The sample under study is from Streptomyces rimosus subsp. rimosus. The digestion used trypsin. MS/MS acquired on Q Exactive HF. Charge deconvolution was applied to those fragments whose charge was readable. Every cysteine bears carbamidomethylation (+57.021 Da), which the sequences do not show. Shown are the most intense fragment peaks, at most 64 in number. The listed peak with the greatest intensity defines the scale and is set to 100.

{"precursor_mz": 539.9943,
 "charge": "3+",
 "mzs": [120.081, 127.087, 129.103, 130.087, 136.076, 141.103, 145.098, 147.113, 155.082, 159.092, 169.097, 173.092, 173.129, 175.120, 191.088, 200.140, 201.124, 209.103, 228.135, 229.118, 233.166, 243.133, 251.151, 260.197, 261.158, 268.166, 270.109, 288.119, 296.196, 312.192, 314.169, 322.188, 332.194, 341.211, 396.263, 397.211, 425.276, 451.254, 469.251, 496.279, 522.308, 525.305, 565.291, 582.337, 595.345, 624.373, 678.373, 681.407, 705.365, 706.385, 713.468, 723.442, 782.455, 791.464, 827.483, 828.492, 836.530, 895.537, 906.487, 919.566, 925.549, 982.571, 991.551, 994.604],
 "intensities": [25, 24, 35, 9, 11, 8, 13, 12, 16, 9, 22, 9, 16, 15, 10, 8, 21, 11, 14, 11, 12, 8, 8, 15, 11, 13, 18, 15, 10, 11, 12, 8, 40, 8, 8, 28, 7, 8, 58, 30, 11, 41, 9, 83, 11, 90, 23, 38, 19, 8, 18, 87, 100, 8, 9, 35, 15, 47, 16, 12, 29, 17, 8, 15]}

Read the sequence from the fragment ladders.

Precursor m/z 539.9943 at 3+ works out to 1616.961 Da neutral mass.

We read the y series from the C-terminus, starting from water plus a proton (19.018):
y1 147.113: +128.095 = K
y(n) 261.158: +114.045 = perhaps N, or G + G
y(n) 332.194: +71.036 = A
y(n) 469.251: +137.057 = H
y(n) 582.337: +113.086 = L/I
y(n) 681.407: +99.070 = V
y(n) 782.455: +101.048 = T
y(n) 895.537: +113.082 = L/I
y(n) 994.604: +99.067 = V
From the last y ion to the whole peptide (MH+): 623.36 = a gap, not read here

b series, N-terminal end first, starting from the mass of a proton (1.007):
b(n) 396.263: +395.256 = a gap, not read here
b(n) 525.305: +129.042 = E
b(n) 624.373: +99.068 = V
b(n) 723.442: +99.069 = V
b(n) 836.530: +113.088 = L/I

What the steps support is [395.256]EVVLTVLHA[114.045]K; they leave the rest open. Mass does not tell L from I, so L stands for either.

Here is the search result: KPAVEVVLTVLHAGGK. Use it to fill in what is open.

KPAV weighs 395.253, for the gap of 395.256.
GG weighs 114.043, for the gap of 114.045.
The peptide's calculated mass is 1616.961 Da.

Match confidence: 0.99
Assignments: 147.113: y1, 261.158: y3, 332.194: y4, 469.251: y5, 582.337: y6, 681.407: y7, 341.211: y7^2, 782.455: y8, 895.537: y9, 994.604: y10, 396.263: b4, 525.305: b5, 624.373: b6, 723.442: b7, 836.530: b8, 129.103: y1-H2O, 130.087: y1-NH3, 919.566: b9-H2O, 141.103: internal PA-CO, 169.097: internal PA, 173.129: internal TV-CO, 201.124: internal TV, 209.103: internal HA, 229.118: internal VE, 251.151: internal LH, 268.166: internal PAV, 322.188: internal LHA, 397.211: internal PAVE, 496.279: internal PAVEV, 595.345: internal PAVEVV